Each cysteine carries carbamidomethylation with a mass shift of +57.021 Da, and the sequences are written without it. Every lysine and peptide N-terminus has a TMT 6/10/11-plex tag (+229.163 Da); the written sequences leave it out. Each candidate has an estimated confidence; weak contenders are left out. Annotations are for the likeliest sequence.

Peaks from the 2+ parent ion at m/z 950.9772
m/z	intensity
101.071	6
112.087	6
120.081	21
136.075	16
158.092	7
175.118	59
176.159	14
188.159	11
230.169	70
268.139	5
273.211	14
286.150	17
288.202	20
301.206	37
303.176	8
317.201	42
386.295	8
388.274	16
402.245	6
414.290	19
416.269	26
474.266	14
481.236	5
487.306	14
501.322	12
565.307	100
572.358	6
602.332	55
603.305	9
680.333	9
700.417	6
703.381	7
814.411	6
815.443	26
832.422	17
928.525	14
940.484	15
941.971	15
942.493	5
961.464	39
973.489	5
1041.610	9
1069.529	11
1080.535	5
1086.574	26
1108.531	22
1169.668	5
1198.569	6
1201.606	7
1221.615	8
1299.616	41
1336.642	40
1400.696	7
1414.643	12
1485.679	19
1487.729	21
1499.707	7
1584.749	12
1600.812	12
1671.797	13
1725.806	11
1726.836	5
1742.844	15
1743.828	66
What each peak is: y1 (175.12), y2 (303.18), y3 (402.25), y4 (565.31), y5 (680.33), y7 (940.48), y8 (1069.53), y9 (1198.57), y10 (1299.62), y11 (1414.64), y12 (1485.68), y13 (1584.75), b1 (317.20), b2 (416.27), b3 (487.31), b4 (602.33), b5 (703.38), b6 (832.42), b7 (961.46), b8 (1108.53), b9 (1221.62), b10 (1336.64), b11 (1499.71), b13 (1726.84), y1-NH3 (158.09), y2-NH3 (286.15), b6-H2O (814.41), a2 (388.27), a8 (1080.54), p-H2O 2+ (941.97), imm. Q (101.07), imm. R-NH3 (112.09), imm. F (120.08), imm. Y (136.08), whole tag (230.17)
First choice: SVADTEEFIDYVQR, probability 0.99
Modified residues: only the fixed ones
Molecular formula: C81[13C]4H130N19[15N]O29
Mass error: -1.0 ppm
Explained intensity: 64%
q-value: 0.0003
Protein match: Guanine deaminase (NEMVEDRAFT_v1g244236, A7SC37)
Position in protein: 184-197
Protein's organism: Nematostella vectensis
Neutral mass: 1899.940 Da

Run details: Biological source: Nematostella vectensis. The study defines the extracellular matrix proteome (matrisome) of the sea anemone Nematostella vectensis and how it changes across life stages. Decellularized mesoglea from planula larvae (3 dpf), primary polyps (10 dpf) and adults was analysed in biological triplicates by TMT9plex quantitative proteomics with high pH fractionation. Sample details: material: decellularized mesoglea (extracellular matrix). Protein digestion was performed with trypsin. The measurements were made on Q Exactive.